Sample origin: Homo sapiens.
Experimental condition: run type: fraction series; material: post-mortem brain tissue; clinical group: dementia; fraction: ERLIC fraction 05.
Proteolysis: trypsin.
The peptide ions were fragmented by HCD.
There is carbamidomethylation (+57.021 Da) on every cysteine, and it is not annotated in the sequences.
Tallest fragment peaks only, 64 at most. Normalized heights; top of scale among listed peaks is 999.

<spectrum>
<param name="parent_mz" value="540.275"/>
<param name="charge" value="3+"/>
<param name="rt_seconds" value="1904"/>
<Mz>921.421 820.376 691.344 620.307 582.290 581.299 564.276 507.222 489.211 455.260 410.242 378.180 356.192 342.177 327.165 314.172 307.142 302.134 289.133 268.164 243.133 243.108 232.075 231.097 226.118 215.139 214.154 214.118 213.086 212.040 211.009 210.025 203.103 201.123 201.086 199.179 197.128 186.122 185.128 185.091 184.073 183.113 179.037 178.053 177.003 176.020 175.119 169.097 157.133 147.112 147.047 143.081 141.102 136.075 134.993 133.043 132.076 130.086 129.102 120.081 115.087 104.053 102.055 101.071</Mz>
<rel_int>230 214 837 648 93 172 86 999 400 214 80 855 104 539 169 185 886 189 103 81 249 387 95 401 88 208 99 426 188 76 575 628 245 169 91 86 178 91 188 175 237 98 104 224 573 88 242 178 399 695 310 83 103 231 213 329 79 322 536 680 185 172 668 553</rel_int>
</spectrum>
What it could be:
#1 VNQIGSVTEAIQ[+0.9840]ACK: 99%
Modified residues: deamidation on Q12
Protein match: Gamma-enolase (ENO2, P09104)
Organism: Homo sapiens
Observed mass: 1617.803 Da
Residues whose order the peaks leave open: V1-N2, G5-E9
Annotated peaks:
immonium Q 101.07
immonium E 102.06
y1-H2O 129.10
y1-NH3 130.09
immonium C(cam) 133.04
y1 147.11
a2 186.12
b2 214.12
y2-H2O 289.13
internal TEA 302.13
y2 307.14
internal EAI 314.17
b3 342.18
internal NQI 356.19
y3 378.18
b4 455.26
y4-H2O 489.21
y4 507.22
b6-H2O 581.30
b6-NH3 582.29
y5 620.31
y6 691.34